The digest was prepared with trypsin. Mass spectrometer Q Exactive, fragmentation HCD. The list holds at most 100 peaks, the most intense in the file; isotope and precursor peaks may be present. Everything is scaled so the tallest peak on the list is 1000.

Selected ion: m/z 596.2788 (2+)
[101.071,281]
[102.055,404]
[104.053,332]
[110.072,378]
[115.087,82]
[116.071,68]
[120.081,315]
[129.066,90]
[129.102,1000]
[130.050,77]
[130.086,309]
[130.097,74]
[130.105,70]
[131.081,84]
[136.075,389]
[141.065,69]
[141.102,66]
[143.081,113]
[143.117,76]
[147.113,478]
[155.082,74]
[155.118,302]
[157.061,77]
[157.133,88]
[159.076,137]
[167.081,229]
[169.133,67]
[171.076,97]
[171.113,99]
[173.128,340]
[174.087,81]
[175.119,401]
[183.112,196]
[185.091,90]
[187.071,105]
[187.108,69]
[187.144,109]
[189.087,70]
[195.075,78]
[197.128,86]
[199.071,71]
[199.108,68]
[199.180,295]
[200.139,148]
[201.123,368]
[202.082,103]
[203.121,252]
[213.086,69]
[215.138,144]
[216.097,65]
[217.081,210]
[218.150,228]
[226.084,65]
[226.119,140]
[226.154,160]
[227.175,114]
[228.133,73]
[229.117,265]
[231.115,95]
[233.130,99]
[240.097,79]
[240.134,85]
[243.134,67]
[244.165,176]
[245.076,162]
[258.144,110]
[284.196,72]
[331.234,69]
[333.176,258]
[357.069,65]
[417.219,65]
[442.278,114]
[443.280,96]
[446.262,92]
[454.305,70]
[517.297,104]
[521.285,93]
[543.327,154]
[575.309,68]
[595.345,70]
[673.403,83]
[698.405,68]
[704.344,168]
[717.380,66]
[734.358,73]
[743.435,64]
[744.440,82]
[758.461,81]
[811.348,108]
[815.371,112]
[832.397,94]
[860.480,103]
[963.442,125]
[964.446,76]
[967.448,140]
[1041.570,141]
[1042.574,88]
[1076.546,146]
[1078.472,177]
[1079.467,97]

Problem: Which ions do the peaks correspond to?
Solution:
147.113	y1 +K
218.150	y2 +A
331.234	y3 +L
575.309	y5 +DE
704.344	y6 +E
832.397	y7 +Q
963.442	y8 +M
1078.472	y9 +D
229.117	b2 +ID
129.102	y1-H2O
130.086	y1-NH3
200.139	y2-H2O
815.371	y7-NH3
201.123	a2
101.071	immonium Q
102.055	immonium E
104.053	immonium M
964.446	y8 isotope
1079.467	y9 isotope

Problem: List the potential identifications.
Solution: IDMQEDELAK, probability 0.99